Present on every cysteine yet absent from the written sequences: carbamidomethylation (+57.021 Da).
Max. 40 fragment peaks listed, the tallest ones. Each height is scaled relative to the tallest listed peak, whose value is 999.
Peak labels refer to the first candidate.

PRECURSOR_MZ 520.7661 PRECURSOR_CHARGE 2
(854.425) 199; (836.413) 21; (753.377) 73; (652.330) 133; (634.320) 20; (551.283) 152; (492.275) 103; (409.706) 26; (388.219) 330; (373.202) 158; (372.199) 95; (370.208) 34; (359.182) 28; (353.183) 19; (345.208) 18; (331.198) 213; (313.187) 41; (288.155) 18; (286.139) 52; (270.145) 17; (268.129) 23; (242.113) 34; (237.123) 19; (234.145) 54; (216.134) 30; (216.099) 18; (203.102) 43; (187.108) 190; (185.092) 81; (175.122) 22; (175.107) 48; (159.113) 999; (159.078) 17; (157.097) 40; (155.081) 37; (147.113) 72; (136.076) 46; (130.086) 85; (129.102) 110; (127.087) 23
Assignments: 147.113 y1 +K | 234.145 y2 +S | 331.198 y3 +P | 388.219 y4 +G | 551.283 y5 +Y | 652.330 y6 +T | 753.377 y7 +T | 854.425 y8 +T | 187.108 b2 +SV | 288.155 b3 +T | 129.102 y1-H2O | 130.086 y1-NH3 | 216.134 y2-H2O | 313.187 y3-H2O | 370.208 y4-H2O | 634.320 y6-H2O | 836.413 y8-H2O | 270.145 b3-H2O | 159.113 a2 | 127.087 internal GP-CO | 155.081 internal GP | 157.097 internal PS-CO | 175.107 internal TT-CO | 185.092 internal PS | 203.102 internal TT | 242.113 internal GPS | 136.076 immonium Y
Proposed sequence: SVTTTYGPSK
How sure: very high
Also possible: none found
Molecular formula: C45H73N11O17
Monoisotopic mass: 1039.5186 Da
Precursor error: -0.9 ppm
Matched intensity: 84%
Bonds covered: 8 of 9
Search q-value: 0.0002
Protein's organism: Treponema denticola
Precursor neutral mass: 1039.518 Da

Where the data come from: Taxon: Treponema denticola ATCC 35405. Sample conditions: strain: ATCC 35405. Proteins were cut into peptides with trypsin. Acquisition was done on Q Exactive.